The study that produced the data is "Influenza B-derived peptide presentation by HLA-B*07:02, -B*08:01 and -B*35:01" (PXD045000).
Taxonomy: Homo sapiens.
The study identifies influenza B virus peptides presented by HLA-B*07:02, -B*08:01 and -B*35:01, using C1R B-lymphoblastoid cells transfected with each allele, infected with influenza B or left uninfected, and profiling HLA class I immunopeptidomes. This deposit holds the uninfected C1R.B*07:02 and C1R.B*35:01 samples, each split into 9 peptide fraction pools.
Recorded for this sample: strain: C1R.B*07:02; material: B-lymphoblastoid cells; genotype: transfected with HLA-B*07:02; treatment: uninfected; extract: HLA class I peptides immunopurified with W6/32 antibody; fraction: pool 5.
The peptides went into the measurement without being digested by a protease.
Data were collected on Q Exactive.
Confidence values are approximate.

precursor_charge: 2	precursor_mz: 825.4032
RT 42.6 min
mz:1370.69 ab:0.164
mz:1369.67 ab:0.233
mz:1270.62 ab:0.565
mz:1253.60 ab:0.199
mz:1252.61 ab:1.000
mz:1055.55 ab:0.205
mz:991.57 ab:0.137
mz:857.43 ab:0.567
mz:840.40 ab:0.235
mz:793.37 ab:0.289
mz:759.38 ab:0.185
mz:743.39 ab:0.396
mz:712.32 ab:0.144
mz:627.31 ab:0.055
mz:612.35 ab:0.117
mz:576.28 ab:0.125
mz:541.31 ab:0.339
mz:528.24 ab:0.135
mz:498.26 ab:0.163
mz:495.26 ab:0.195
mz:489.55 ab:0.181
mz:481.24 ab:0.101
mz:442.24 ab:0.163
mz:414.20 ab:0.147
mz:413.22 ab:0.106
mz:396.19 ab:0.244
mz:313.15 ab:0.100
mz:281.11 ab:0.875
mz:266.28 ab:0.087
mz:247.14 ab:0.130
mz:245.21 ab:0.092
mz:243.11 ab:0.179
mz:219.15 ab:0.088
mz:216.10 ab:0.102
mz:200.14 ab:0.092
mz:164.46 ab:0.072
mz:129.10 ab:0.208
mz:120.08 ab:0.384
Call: AKNQVAMNPTNTVFD
Match confidence: confident
Formula: C70H112N20O24S
Calculated mass: 1648.7879 Da
Neutral mass: 1648.792 Da
Annotated peaks: 120.08 immonium F, 200.14 b2, 216.10 int. TN, 219.15 int. VF-CO, 243.11 int. NQ, 247.14 int. VF, 281.11 y2, 313.15 int. NPT, 413.22 int. NQVA, 414.20 int. PTNT, 442.24 b4, 481.24 y4, 541.31 b5, 576.28 b11-H2O++, 612.35 b6, 743.39 b7, 793.37 y7, 840.40 b8-NH3, 857.43 b8, 1252.61 b12-H2O, 1253.60 b12-NH3, 1270.62 b12